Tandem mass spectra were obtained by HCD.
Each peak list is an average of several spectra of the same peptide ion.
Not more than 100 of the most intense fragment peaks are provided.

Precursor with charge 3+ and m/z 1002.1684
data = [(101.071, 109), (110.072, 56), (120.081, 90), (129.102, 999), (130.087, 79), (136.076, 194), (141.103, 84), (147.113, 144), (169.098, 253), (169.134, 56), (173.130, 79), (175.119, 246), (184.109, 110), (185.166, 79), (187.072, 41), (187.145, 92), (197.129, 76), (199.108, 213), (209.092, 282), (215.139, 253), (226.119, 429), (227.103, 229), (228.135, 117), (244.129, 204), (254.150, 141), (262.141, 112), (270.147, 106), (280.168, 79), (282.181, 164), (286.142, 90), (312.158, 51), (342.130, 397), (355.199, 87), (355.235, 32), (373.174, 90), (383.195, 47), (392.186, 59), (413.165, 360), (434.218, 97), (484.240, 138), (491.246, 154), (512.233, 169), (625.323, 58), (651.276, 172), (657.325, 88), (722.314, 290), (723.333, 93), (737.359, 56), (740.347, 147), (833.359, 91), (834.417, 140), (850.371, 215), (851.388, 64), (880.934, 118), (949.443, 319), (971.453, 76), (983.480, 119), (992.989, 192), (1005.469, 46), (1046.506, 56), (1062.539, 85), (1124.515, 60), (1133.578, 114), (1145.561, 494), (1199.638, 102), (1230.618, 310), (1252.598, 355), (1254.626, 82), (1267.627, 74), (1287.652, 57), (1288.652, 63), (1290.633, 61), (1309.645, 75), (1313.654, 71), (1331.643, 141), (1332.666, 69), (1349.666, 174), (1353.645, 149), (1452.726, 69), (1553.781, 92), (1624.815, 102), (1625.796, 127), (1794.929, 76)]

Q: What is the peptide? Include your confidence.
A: DKPEDAVLDVQGIATVTPAIVQAC(cam)TQDK with a sodium ion in place of a proton (+21.982 Da) (unlocalised)
Confidence in the match: almost certain

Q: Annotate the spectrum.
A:
129.102	y1-H2O
226.119	b2-H2O
949.443	y8
1230.618	y11
722.314	y6
227.103	b2-NH3
850.371	y7
244.129	b2
651.276	y5
282.181	int(PAI)
491.246	y4
147.113	y1
1133.578	y10
262.141	y2
101.071	imm(Q)
270.147	int(TPA)
1199.638	y23 2+
373.174	y3-NH3
657.325	y12-H2O 2+
355.199	int(KPE)
1062.539	y9
130.087	y1-NH3
1313.654	y12-H2O
1332.666	y25 2+
851.388	y7 13C
737.359	b14 2+

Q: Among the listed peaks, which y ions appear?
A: y1, y2, y4, y5, y6, y7, y8, y9, y10, y11, y23 and y25.

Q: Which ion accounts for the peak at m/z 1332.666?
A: The ion y25 2+ accounts for m/z 1332.666: the last 25 residues (EDAVLDVQGIATVTPAIVQACTQDK), charge 2+.